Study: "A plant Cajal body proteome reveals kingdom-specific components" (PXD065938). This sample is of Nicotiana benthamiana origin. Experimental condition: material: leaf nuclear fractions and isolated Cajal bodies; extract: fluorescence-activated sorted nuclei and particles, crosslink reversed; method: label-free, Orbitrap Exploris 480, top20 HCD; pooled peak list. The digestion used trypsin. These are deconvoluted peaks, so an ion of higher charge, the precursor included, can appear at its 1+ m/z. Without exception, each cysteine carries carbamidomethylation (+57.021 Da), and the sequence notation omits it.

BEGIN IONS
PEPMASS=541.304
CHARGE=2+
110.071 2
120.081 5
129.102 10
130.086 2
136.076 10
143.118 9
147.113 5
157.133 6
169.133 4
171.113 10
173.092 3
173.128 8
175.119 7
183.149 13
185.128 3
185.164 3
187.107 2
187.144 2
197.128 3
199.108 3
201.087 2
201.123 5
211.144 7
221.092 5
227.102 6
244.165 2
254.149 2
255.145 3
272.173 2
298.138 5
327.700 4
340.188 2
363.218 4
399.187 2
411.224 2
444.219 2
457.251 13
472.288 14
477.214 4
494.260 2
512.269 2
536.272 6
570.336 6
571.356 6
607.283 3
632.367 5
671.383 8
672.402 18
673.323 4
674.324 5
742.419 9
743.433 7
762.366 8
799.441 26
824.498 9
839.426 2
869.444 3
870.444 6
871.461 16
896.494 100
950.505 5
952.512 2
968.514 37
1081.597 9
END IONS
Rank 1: LPEATIGGAPR (firm, 99%)
PTMs: none; Formula: C47H80N14O15; Theoretical neutral mass: 1080.5928 Da; Intensity explained: 30%; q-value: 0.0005; Protein match: rRNA-processing protein FCF1 homolog (LOC104216250, A0A1U7VRQ0); Protein positions: 187-197; Observed mass: 1080.593 Da; Residues the ladder does not order: G7-A9
Matched peaks:
- y1, 175.119
- a2, 183.149
- b2, 211.144
- y2-NH3, 255.145
- y2, 272.173
- internal-PEA, 298.138
- b3, 340.188
- internal-PEAT, 399.187
- b4, 411.224
- y5, 457.251
- b5-H2O, 494.260
- b5, 512.269
- y6, 570.336
- y7, 671.383
- y8, 742.419
- y9, 871.461
- y10-H2O, 950.505
- y10, 968.514
- p, 1081.597